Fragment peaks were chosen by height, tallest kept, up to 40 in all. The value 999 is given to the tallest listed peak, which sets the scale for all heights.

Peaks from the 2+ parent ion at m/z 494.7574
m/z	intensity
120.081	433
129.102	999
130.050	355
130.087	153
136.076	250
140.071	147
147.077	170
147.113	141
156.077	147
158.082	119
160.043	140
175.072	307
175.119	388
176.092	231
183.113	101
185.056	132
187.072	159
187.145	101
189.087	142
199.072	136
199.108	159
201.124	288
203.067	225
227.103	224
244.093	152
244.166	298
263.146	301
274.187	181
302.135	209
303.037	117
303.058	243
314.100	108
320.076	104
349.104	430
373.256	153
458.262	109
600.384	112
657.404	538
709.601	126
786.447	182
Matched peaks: 175.119 y1, 274.187 y2, 373.256 y3, 600.384 y5, 657.404 y6, 786.447 y7, 203.067 b2, 185.056 b2-H2O, 314.100 b3-H2O, 175.072 a2
Potential peptides:
  DSEGNLVVR (99%)
Modified residues: none
Theoretical neutral mass: 987.4985 Da
Precursor error: +1.7 ppm
Species: Homo sapiens
Cleavage: one end was not made by the enzyme
Residues whose order the peaks leave open: D1-S2, N5-L6

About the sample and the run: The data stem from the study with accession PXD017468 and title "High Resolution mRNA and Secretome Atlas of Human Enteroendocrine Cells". The sample comes from Homo sapiens. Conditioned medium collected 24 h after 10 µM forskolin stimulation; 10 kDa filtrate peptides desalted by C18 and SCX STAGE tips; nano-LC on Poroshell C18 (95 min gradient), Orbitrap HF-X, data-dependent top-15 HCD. The sample: material: organoid conditioned medium; treatment: forskolin; dose: 10 µM; time: 24 h secretion after 5 days differentiation; extract: 10 kDa filtrate, endogenous peptides. Proteins were cut into peptides with trypsin. How were the ions fragmented? By HCD.